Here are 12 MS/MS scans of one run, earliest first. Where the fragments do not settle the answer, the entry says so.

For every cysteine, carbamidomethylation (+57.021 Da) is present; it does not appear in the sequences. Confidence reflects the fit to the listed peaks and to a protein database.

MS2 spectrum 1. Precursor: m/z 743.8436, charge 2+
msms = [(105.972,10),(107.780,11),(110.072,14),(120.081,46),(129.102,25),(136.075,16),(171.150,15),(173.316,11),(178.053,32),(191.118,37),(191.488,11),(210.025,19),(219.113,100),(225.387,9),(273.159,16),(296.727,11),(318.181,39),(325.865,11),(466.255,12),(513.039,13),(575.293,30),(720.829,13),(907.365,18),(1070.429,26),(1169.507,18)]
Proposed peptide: FAVVYCGN(deam)HQYK 90%
Formula: C68H95N17O19S
Theoretical neutral mass: 1485.6711 Da
Error: +1.0 ppm
Organism: Leishmania tarentolae
Stretches of unproven order: F1-A2, C6-N8, H9-K12
What each peak is: H immonium 110.072, F immonium 120.081, y1-H2O 129.102, Y immonium 136.075, a2 191.118, b2 219.113, b3 318.181, y4 575.293, y7 907.365, y8 1070.429, y9 1169.507

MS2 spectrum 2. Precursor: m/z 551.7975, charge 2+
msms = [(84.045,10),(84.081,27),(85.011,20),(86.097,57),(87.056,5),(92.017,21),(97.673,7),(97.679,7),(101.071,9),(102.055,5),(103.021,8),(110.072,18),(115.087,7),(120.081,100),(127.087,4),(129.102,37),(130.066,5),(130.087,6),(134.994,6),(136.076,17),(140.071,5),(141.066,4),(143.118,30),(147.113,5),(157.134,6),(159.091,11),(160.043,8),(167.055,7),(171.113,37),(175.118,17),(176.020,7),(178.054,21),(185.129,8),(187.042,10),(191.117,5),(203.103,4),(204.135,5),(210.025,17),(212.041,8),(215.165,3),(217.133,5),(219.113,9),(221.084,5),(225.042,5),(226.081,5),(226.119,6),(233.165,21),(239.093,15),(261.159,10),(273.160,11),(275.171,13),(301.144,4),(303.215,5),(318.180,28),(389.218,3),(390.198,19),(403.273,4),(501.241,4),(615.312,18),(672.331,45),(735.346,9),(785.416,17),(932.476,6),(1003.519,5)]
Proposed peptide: VAFLGPQN(deam)AGK 98%
Formula: C50H79N13O15
Theoretical neutral mass: 1101.5819 Da
Error: -1.3 ppm
Organism: Leishmania tarentolae
Stretches of unproven order: P6-Q7
What each peak is: Q-NH3 immonium 84.045, K-NH3 immonium 84.081, L/I immonium 86.097, Q immonium 101.071, F immonium 120.081, y1-H2O 129.102, y1-NH3 130.087, a2 143.118, y1 147.113, b2 171.113, int. AF-CO 191.117, y2 204.135, int. AF 219.113, int. PQ 226.119, int. FL-CO 233.165, int. FL 261.159, y3 275.171, b3 318.180, int. AFLG 389.218, y4 390.198, y6 615.312, y7 672.331, y8 785.416, y9 932.476, y10 1003.519

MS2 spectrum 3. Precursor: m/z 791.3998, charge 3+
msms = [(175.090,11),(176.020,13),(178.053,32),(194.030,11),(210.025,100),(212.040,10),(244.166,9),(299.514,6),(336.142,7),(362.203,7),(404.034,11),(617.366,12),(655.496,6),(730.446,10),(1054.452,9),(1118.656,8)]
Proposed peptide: AMMQQHEPTPTSSTLLLAASGAK isolated at M+2 60%
What each peak is: a2 175.090, y4 362.203, y7 617.366, y8 730.446, b9 1054.452, y12 1118.656

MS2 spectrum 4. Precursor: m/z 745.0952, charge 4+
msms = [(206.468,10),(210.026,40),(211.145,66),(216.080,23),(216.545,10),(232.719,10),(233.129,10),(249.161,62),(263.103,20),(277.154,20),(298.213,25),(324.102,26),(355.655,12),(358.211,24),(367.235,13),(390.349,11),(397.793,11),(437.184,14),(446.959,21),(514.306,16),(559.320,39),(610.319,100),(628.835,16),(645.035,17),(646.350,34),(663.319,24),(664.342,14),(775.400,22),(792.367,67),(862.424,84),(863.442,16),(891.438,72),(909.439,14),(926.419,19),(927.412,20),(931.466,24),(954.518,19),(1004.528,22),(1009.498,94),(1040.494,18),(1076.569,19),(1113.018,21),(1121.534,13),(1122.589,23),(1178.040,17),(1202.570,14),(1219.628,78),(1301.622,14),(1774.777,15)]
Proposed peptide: AILYCMQYDRPCEAEAIVEECAKR isolated at M+2 90%
Formula: C125H199N35O41S4
Theoretical neutral mass: 2974.3446 Da
Organism: Leishmania tarentolae
Stretches of unproven order: A1-L3, Y4-C5, M6-D9, R10-A16, E20-R24
What each peak is: b3 298.213, y5 663.319, y6 792.367, y7 891.438, y15^2 909.439, y8 1004.528, y19^2 1178.040

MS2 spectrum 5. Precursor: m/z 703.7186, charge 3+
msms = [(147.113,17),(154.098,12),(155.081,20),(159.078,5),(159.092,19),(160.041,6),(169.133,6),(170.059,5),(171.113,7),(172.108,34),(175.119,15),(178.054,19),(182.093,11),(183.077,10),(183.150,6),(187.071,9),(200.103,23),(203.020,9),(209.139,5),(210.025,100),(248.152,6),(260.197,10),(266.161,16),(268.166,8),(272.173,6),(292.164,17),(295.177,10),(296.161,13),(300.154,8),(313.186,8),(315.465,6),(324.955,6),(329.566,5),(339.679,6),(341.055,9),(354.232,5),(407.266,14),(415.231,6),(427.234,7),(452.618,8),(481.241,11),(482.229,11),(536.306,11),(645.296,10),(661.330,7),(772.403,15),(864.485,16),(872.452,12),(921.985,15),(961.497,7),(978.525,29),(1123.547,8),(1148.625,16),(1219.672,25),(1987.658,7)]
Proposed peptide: QALGEYKVAGINTNIEFLK isolated at M+1 99%
Formula: C96H154N24O29
Theoretical neutral mass: 2107.1314 Da
Organism: Leishmania tarentolae
Stretches of unproven order: Q1-A2, G4-V8, G10-I11, T13-I15
What each peak is: y1 147.113, int. LG 171.113, a2 172.108, b2-H2O 182.093, b2-NH3 183.077, int. GE 187.071, b2 200.103, y2 260.197, int. YK 292.164, b3-H2O 295.177, b3-NH3 296.161, int. LGE 300.154, b3 313.186, y3 407.266, b5-H2O 481.241, b5-NH3 482.229, y4 536.306, b6-NH3 645.296, b7-H2O 772.403, y7 864.485, b8-NH3 872.452, y8-NH3 961.497, y8 978.525, y10 1148.625, y11 1219.672

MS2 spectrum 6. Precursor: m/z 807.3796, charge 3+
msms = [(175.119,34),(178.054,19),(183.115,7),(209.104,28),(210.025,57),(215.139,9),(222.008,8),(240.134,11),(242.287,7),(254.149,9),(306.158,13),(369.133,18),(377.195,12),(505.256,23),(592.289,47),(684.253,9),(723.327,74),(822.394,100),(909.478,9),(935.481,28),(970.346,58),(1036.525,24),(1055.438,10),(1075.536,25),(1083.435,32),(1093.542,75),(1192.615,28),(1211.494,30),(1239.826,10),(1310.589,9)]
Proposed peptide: AHCW(ox)EDNGLQVGTLVMSQAMR isolated at M+1 90%
Formula: C100H159N31O33S3
Theoretical neutral mass: 2418.0879 Da
Organism: Leishmania tarentolae
Stretches of unproven order: A1-H2, W4-Q10
What each peak is: y1 175.119, b2 209.104, int. TL 215.139, y2 306.158, b3 369.133, y3 377.195, y4 505.256, y5 592.289, y6 723.327, y7 822.394, y8 935.481, y9 1036.525, y10-H2O 1075.536, y10 1093.542, y11 1192.615

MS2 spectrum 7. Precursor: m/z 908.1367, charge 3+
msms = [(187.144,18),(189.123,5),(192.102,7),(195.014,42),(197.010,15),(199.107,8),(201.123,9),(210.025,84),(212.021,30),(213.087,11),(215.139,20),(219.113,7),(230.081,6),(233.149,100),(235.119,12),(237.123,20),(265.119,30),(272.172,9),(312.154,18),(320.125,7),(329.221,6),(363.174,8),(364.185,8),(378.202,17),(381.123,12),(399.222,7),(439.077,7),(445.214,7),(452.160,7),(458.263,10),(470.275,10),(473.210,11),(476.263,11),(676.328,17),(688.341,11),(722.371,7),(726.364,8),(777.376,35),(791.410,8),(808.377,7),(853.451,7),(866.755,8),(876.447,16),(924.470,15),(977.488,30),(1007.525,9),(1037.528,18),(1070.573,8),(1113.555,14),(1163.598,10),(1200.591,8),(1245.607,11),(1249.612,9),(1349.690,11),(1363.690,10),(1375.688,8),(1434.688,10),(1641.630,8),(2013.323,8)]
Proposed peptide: SIKEGFDVTPTISYPHQLPDVYTL isolated at M+2 90%
Formula: C126H190N28O39
Theoretical neutral mass: 2719.3745 Da
Organism: Leishmania tarentolae
Stretches of unproven order: S1-I2, G5-D7, P10-S13, Y14-L18, P19-D20, V21-Y22, T23-L24
What each peak is: b2 201.123, y2-H2O 215.139, y2 233.149, int. PDV 312.154, int. GFD 320.125, b3 329.221, int. ISY 364.185, y3-H2O 378.202, int. VTPT 399.222, b4 458.263, int. PHQL 476.263, int. PHQLPD 688.341, b7 777.376, b8 876.447, b9 977.488, b18^2 1007.525, b20^2 1113.555, b13 1375.688

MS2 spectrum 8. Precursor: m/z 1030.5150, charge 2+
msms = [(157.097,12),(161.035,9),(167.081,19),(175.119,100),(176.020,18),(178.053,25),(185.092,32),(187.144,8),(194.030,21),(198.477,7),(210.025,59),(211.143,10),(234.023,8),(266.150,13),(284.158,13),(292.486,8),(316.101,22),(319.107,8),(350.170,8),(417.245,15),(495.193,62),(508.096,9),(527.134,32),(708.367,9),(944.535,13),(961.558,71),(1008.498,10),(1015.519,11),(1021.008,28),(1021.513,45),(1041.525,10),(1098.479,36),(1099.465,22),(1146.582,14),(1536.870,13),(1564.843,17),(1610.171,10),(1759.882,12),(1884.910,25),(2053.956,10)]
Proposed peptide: PSVGSGYTFSDFLQRLER isolated at M+1 85%
Formula: C92H139N25O29
Theoretical neutral mass: 2058.0171 Da
Organism: Leishmania tarentolae
Stretches of unproven order: P1-S2, G4-D11, F12-R15, L16-E17
What each peak is: a2 157.097, b2-H2O 167.081, y1 175.119, b2 185.092, b3-H2O 266.150, b3 284.158, y3 417.245, y7-NH3 944.535, y7 961.558, precursor-H2O^2 1021.008, precursor-H2O^2 M+1 1021.513, b11 1098.479, y9-NH3 1146.582, b17 1884.910

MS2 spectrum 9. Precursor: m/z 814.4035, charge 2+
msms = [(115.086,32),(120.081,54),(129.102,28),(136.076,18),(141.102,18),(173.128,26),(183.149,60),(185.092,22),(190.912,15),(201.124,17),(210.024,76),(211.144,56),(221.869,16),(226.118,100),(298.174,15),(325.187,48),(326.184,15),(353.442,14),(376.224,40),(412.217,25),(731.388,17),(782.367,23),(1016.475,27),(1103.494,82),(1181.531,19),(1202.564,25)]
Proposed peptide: ISPQVSSFPSEAPLF with a sodium ion in place of a proton (+21.982 Da); the site is not settled 90%
Organism: Leishmania tarentolae
What each peak is: F immonium 120.081, a2 173.128, b2 201.124, b3 298.174, int. PQV 325.187, y3 376.224, int. SPQV 412.217, y7 782.367, y9 1016.475, y10 1103.494, b11 1181.531, y11 1202.564

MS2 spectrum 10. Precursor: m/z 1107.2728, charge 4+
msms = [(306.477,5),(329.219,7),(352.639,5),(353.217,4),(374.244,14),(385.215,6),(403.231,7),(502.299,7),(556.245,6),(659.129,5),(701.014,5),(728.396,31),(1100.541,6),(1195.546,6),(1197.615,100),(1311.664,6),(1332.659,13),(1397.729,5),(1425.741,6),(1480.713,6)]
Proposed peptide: LLFSGFDDDDFACFVFPSHSPDAGKEVNIPGDSLPEVQQK isolated at M+1 55%
What each peak is: b3 374.244, y3 403.231, y4 502.299, y6 728.396, b33^3 1195.546, y11 1197.615

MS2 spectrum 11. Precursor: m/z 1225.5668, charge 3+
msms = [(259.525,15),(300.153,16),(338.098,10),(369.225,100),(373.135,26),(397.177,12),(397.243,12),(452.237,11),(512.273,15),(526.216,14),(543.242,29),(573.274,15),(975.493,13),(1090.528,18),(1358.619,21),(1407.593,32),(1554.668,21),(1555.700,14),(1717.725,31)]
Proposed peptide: AVENESTLDPSLVDWTAKYFSDDDASTFAEPPR isolated at M+1 90%
Formula: C162H237N39O59
Theoretical neutral mass: 3672.6744 Da
Organism: Leishmania tarentolae
Stretches of unproven order: A1-E3, N4-E5, S6-K18, S21-D23, A25-E30, P31-R33
What each peak is: b3 300.153, y3 369.225, int. ENE 373.135, b4-NH3 397.177, int. PSLV 397.243, int. PSLVD 512.273, b5-NH3 526.216, b5 543.242, y9 975.493, y10 1090.528, y13 1407.593, y14 1554.668, y15 1717.725

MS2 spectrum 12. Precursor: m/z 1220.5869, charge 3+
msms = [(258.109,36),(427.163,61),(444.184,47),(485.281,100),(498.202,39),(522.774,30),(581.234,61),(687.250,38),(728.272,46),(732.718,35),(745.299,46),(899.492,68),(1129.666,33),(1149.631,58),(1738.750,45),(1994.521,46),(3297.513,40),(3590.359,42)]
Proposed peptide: QEWATM(ox)LPTSAFAGLEESDEAVEHLSLVDAAAPR isolated at M+2 60%
What each peak is: b2 258.109, b3-NH3 427.163, b3 444.184, y5 485.281, b4-NH3 498.202, b6-H2O 745.299, y9 899.492, y11 1149.631, b31-H2O 3297.513

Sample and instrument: The study covers Leishmania tarentolae and Trypanosoma cruzi cruzi. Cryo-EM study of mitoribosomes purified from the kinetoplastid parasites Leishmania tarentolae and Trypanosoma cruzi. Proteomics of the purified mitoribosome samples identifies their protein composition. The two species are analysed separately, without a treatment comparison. Proteins were proteolysed with trypsin. Recorded with HCD fragmentation (instrument: Q Exactive).